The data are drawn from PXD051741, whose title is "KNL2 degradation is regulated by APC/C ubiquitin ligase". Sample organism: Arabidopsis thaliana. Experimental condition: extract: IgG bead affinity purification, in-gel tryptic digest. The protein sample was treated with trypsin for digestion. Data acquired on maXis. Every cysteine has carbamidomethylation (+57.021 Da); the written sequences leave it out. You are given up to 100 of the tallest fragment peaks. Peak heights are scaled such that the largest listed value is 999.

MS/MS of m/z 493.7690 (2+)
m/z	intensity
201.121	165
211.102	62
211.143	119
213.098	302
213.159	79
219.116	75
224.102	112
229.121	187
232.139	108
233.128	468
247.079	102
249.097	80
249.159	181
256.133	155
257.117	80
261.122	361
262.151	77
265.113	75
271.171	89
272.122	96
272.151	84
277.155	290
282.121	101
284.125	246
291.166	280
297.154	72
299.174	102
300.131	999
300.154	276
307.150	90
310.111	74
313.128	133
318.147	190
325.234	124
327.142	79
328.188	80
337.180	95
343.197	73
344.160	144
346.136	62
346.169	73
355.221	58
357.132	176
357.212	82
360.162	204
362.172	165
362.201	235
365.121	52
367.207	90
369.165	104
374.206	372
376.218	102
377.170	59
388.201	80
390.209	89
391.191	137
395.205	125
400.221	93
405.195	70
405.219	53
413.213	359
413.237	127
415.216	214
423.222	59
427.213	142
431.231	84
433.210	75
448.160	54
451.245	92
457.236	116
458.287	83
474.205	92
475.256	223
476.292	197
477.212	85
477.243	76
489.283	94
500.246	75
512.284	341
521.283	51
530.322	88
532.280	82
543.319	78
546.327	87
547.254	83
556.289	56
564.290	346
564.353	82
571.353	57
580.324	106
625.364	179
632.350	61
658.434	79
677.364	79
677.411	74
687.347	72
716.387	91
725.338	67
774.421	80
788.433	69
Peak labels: {"y2": 213.10, "y3": 300.13, "y4": 413.21, "y5": 512.28, "y6": 625.36, "y7": 788.43, "b3": 362.17, "b4": 475.26, "y3-H2O": 282.12, "y4-H2O": 395.21, "b3-H2O": 344.16, "int VLSG": 357.21, "int PYL": 374.21}
Call: TPYLVLSGH [0.99]
Precursor error: +0.2 ppm
Bonds covered: 6 of 8
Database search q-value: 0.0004
Neutral mass: 985.523 Da
Peptide ends: one end was not made by the enzyme